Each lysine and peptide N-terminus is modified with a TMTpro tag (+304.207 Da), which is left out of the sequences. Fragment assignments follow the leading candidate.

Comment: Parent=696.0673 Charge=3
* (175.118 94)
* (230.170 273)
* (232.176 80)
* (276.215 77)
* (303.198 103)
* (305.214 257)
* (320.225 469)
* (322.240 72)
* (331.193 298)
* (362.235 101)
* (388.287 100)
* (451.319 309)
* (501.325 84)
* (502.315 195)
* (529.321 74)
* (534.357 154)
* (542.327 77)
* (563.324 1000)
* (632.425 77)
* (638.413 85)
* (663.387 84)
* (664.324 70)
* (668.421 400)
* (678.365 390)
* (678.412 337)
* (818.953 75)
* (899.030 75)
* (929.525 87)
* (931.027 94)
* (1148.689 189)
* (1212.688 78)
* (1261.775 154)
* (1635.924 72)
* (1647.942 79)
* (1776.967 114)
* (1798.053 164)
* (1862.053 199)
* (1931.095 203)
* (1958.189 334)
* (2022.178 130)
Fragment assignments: 451.319 [y1 +K]; 542.327 [b4++]; 1212.688 [b5 +E]; 663.387 [b6++ +L]; 534.357 [y2-CH4SO]; 1148.689 [b5-CH4SO]; 1261.775 [b6-CH4SO]; 305.214 [cleaved tag]
ID: KM(ox)AQELYM(ox)K
Probability correct: 0.90
Close rivals: none
Formula: C74[13C]21H159N15[15N]6O25S2
Monoisotopic mass: 2085.1784 Da
Protein match: Eukaryotic translation initiation factor 3 subunit B (Eif3b, Q8JZQ9)
Observed mass: 2085.180 Da
Residues the ladder does not order: K1-Q4, Y7-M8

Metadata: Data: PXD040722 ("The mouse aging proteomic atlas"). The sample derives from Mus musculus. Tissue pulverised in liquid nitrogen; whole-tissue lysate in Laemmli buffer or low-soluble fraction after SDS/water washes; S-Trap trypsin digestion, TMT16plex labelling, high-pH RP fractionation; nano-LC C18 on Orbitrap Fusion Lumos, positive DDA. Conditions of this sample: strain: C57BL/6J; genotype: wild type; mixed in run: ages 6, 15, 24 and 30 months. The proteins were cleaved with trypsin. Data acquired on Orbitrap Fusion Lumos.